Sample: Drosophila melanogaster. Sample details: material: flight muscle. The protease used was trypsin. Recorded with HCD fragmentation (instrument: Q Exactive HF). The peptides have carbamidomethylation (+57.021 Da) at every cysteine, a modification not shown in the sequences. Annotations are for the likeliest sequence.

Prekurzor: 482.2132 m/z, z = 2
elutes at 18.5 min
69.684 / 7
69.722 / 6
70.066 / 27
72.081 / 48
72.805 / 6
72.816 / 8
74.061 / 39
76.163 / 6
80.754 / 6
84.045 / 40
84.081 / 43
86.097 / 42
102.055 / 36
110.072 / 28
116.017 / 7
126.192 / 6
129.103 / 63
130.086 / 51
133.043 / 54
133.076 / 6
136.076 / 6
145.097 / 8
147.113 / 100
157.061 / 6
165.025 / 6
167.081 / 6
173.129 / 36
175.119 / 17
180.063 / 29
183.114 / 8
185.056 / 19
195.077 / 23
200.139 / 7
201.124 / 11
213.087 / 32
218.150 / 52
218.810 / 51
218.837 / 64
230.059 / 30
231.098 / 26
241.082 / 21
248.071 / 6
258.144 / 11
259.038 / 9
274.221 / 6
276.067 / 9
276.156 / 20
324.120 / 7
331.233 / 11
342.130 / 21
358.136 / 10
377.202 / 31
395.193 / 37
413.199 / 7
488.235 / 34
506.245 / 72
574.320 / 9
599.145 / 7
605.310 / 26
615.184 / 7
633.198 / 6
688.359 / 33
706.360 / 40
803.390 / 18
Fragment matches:
ion	m/z
imm. E-H2O	84.045
imm. K-NH3	84.081
imm. L/I	86.097
imm. E	102.055
y1-H2O	129.103
y1-NH3	130.086
a1	133.043
y1	147.113
y2-H2O	200.139
y2-NH3	201.124
y2	218.150
a2	248.071
b2	276.067
y3	331.233
internal NNE	358.136
y5	574.320
b5-H2O	615.184
b5	633.198
y6	688.359
y7	803.390
Top hit: CDNNELAK - 99%
Modifications: only the fixed ones
Chemical formula: C37H62N12O16S
Calculated mass: 962.4127 Da
Precursor error: -0.9 ppm
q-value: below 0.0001
Protein's organism: Drosophila melanogaster